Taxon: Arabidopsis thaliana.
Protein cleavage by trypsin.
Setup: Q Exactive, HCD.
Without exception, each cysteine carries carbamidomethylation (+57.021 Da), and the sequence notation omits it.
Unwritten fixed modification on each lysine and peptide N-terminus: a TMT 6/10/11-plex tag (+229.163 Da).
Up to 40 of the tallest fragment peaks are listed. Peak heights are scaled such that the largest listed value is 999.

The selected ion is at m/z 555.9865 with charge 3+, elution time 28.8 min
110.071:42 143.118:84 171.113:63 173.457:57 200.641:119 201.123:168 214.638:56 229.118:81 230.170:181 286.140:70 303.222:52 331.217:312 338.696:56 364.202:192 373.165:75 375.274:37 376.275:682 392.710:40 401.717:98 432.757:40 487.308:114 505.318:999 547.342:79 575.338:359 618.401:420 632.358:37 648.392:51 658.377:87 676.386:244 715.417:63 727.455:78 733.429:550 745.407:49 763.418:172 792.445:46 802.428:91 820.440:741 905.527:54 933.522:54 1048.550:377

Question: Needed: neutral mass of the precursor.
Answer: From (m/z − 1.00728) × 3 we get 1664.938 Da.

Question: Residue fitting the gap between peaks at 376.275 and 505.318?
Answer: The match is glutamate (E): gap 129.043, residue mass 129.043.

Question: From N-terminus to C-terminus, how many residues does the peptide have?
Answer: The peptide has 11 residues.

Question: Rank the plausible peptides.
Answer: TPFTSGLDLEK
Probability: 0.99
Other possibilities: none

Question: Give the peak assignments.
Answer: y1+ (376.275) | y2+ (505.318) | y3+ (618.401) | y4+ (733.429) | b1+ (331.217) | b3+ (575.338) | b4+ (676.386) | b5+ (763.418) | b6+ (820.440) | b7+ (933.522) | b8+ (1048.550) | y2-H2O+ (487.308) | y4-H2O+ (715.417) | b4-H2O+ (658.377) | b5-H2O+ (745.407) | b6-H2O+ (802.428) | a1+ (303.222) | a3+ (547.342) | a4+ (648.392) | a6+ (792.445) | a7+ (905.527) | GL-CO internal (143.118) | GL internal (171.113) | LD-CO internal (201.123) | LD internal (229.118) | GLD internal (286.140) | intact tag (230.170)

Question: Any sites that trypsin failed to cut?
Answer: None.

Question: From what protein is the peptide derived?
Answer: Dihydrolipoyl dehydrogenase 1, mitochondrial (LPD1, Q9M5K3), residues 315 to 325; number of other genes with the same peptide: 3.